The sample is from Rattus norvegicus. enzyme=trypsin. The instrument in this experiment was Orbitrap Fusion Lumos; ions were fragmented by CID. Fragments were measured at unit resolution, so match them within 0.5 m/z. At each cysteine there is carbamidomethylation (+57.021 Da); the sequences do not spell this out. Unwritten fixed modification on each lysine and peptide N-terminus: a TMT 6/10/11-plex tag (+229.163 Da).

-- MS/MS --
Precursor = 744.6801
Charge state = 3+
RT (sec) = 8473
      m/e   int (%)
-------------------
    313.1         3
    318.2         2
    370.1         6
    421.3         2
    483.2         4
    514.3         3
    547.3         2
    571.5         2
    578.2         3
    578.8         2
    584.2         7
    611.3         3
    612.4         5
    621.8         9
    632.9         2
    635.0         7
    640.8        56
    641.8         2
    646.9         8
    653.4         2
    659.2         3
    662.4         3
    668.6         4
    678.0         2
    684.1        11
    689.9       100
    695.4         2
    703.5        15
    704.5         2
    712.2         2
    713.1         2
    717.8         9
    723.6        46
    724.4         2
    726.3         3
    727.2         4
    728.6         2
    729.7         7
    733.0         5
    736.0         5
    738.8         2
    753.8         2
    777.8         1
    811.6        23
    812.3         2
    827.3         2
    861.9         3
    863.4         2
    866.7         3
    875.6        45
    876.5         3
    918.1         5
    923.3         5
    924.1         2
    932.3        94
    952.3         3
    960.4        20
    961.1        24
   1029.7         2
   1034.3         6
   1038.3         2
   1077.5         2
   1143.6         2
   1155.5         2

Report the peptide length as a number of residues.
17 residues.

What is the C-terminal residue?
Phenylalanine, written F.

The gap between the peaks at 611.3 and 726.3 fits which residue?
Difference 115.0, in line with aspartate (D) (residue mass 115.0).

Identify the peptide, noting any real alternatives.
EGSSHNWQHITDQIGM(+15.99)F, probability 99%

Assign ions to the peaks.
313.1 [y2]; 370.1 [y3]; 421.3 [b6++]; 483.2 [y4]; 514.3 [b7++]; 611.3 [y5]; 621.8 [b14+++]; 640.8 [b15+++]; 646.9 [b9++]; 684.1 [b16-NH3+++ or b16-H2O+++]; 689.9 [b16+++]; 703.5 [b10++]; 726.3 [y6]; 727.2 [b5]; 811.6 [b12++]; 827.3 [y7]; 875.6 [b13++]; 932.3 [b14++]; 960.4 [b15++]; 1155.5 [b8]

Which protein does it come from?
Aspartate aminotransferase, mitochondrial (Got2, P00507), residues 365 to 381.